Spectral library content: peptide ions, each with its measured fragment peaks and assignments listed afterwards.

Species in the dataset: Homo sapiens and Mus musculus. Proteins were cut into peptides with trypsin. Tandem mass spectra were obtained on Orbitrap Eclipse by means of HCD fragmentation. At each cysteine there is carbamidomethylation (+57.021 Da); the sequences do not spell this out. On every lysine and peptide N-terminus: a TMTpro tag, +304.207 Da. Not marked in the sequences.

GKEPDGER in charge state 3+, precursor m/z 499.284
158.092 (7.8%) y1-NH3
159.076 (2.7%)
175.119 (37.9%) y1
181.477 (16.9%)
187.071 (3.3%)
213.087 (4.3%)
230.170 (10.5%)
232.177 (2.6%)
233.180 (6.9%)
269.124 (2.5%)
270.109 (2.7%) int(PDG)
276.216 (9.2%)
277.220 (10.1%)
305.215 (7.1%) cleaved tag
326.146 (10.3%)
344.157 (4.0%) y3-NH3
348.257 (2.7%)
361.183 (100.0%) y3
362.236 (3.2%) b1
379.263 (2.3%)
381.141 (2.2%)
388.288 (4.1%)
397.773 (2.9%) b2²⁺
399.152 (2.6%) int(EPDG)
448.297 (5.2%)
451.320 (6.1%)
459.184 (3.3%) y4-NH3
462.295 (9.8%) b3²⁺
556.237 (5.0%) y5-NH3
568.334 (7.9%) b5²⁺
573.263 (32.1%) y5
636.401 (3.4%)
659.342 (2.8%)
661.853 (2.2%)
662.351 (2.9%)
667.854 (7.6%)
668.354 (8.3%)
669.860 (5.7%)
670.361 (10.6%)
670.863 (12.0%)
702.305 (2.2%) y6
763.445 (2.4%)
768.464 (3.4%)
974.524 (3.8%)
980.541 (4.8%)
1112.553 (2.3%)
1156.539 (6.7%)
1163.565 (2.3%)
1164.563 (4.4%)
1166.571 (4.6%)
1168.577 (7.2%)
1173.564 (20.3%)
1175.561 (17.7%)
1177.565 (6.5%)
1179.584 (6.8%)
1181.588 (13.1%)
1183.590 (18.8%)
1185.600 (25.6%)
1187.599 (16.4%)
1202.561 (3.1%)
1204.562 (2.4%)
1209.579 (2.4%)
1211.583 (3.6%)
1213.592 (3.2%)
Assignment confidence: 99%

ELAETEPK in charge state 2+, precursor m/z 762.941
175.119 (4.0%)
178.166 (2.7%)
179.169 (3.9%)
181.472 (9.0%)
181.479 (22.3%)
213.087 (2.2%) int(ET-H2O)
230.170 (11.9%)
231.097 (2.4%) int(ET)
232.177 (6.3%)
233.180 (19.3%)
251.203 (3.1%)
305.214 (18.5%) cleaved tag
316.200 (3.1%)
323.225 (2.4%)
370.211 (2.8%)
376.289 (2.4%)
387.237 (10.2%)
388.235 (6.9%)
388.288 (7.4%)
390.247 (2.4%)
391.245 (2.3%)
397.208 (2.0%)
404.283 (3.2%)
406.262 (14.9%) a1
419.257 (4.9%)
434.234 (2.3%)
434.257 (59.4%) b1
451.320 (15.9%) y1
498.268 (2.2%)
519.346 (8.5%) a2
547.341 (29.5%) b2
547.370 (2.7%)
548.372 (100.0%) y2
590.384 (4.7%) a3
618.378 (25.4%) b3
659.405 (10.2%) y3-H2O
661.384 (5.3%)
677.415 (6.8%) y3
719.425 (6.1%) a4
747.420 (31.2%) b4
778.462 (14.6%) y4
793.430 (5.8%)
794.435 (6.2%)
804.439 (2.6%)
820.474 (2.2%) a5
830.457 (9.5%) b5-H2O
848.467 (19.6%) b5
864.480 (5.1%)
907.505 (6.0%) y5
933.485 (4.3%)
949.515 (8.5%) a6
959.500 (10.6%) b6-H2O
977.509 (30.9%) b6
978.538 (7.0%) y6
1091.623 (5.8%) y7
1092.562 (2.3%)
1106.579 (2.2%)
1121.537 (2.3%)
1220.665 (3.3%)
1292.695 (3.1%)
1345.730 (2.4%)
1346.714 (2.7%)
1363.735 (17.4%)
1369.758 (3.1%)
Assignment confidence: 99%

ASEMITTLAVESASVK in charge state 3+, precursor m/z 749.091
120.081 (10.7%)
136.075 (3.6%)
143.118 (4.0%) int(AV-CO)
167.081 (6.2%)
171.113 (5.7%) int(AV)
175.086 (7.0%)
175.119 (6.7%)
181.474 (16.8%)
181.481 (10.6%)
185.092 (11.7%)
187.144 (4.4%) int(IT-CO)
197.128 (6.9%) int(IT-H2O)
201.066 (4.3%)
201.123 (4.1%) int(VE-CO)
215.139 (6.1%) int(IT)
229.118 (5.4%) int(VE)
230.170 (7.3%)
232.177 (3.7%)
233.180 (8.2%)
280.165 (4.0%)
298.176 (5.0%)
305.214 (10.9%) cleaved tag
362.187 (10.0%)
376.252 (7.6%) b1
406.262 (9.2%)
418.299 (4.0%)
418.729 (21.0%)
451.320 (77.4%) y1
460.248 (20.2%)
460.749 (21.9%)
463.284 (4.4%) b2
469.253 (7.4%)
501.766 (45.5%)
505.331 (10.2%)
510.772 (35.0%)
511.273 (35.5%)
550.389 (22.0%) y2
567.313 (10.9%)
567.815 (14.7%)
592.326 (46.9%) b3
637.420 (28.0%) y3
652.399 (7.0%)
695.371 (4.2%) a4
708.457 (11.6%) y4
723.367 (100.0%) b4
795.490 (13.4%) y5
836.450 (36.9%) b5
919.488 (12.1%) b6-H2O
924.532 (8.9%) y6
931.474 (4.6%)
932.478 (4.9%)
937.498 (9.3%) b6
1002.525 (5.1%)
1003.526 (5.3%)
1020.535 (24.0%) b7-H2O
1021.538 (25.5%) b7-H2O+i
1038.546 (6.8%) b7
1039.549 (7.4%) b7+i
1046.501 (4.2%)
1047.505 (4.3%)
1134.621 (3.9%)
1223.668 (4.1%)
1256.639 (4.9%)
1257.641 (6.3%)
Assignment confidence: 99%

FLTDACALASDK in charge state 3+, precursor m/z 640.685
120.081 (5.9%) immonium F
136.076 (6.5%)
141.066 (6.2%) int(AS-H2O)
157.133 (10.9%) int(AL-CO)
159.076 (7.2%) int(AS)
175.119 (6.3%)
181.476 (36.8%)
185.128 (7.8%) int(AL)
199.071 (6.2%) int(TD-H2O)
204.080 (4.4%) int(AC-CO)
217.082 (12.6%) int(TD)
230.170 (9.5%)
232.075 (5.5%) int(AC)
232.177 (4.5%)
233.180 (11.7%)
238.082 (4.6%)
256.093 (25.3%)
283.187 (7.1%)
286.162 (6.4%)
305.215 (21.3%) cleaved tag
321.680 (9.7%)
324.706 (15.7%)
333.711 (5.3%)
357.140 (6.1%)
361.220 (11.7%)
376.252 (8.9%)
378.222 (7.2%)
382.220 (20.4%)
388.288 (10.9%)
391.726 (6.6%)
418.299 (4.9%)
424.289 (6.6%) a1
426.743 (5.8%)
427.245 (6.7%)
451.320 (62.0%) y1
452.248 (7.7%)
452.283 (61.1%) b1
461.254 (12.7%)
461.755 (12.8%)
476.247 (5.9%)
489.336 (13.1%)
565.367 (62.7%) b2
566.346 (24.9%) y2
602.420 (13.1%)
648.404 (13.6%) b3-H2O
653.379 (59.1%) y3
666.415 (40.8%) b3
706.406 (4.4%) y4-H2O
724.416 (41.2%) y4
781.441 (100.0%) b4
816.515 (12.2%)
825.486 (5.0%)
837.499 (8.8%) y5
852.478 (51.8%) b5
862.408 (7.6%)
921.500 (40.5%)
984.513 (4.7%) a6
985.516 (7.5%)
993.541 (5.1%)
1012.509 (12.6%) b6
1013.512 (22.0%)
1056.555 (4.8%)
1083.546 (9.6%) b7
1084.548 (17.5%)
Assignment confidence: 99%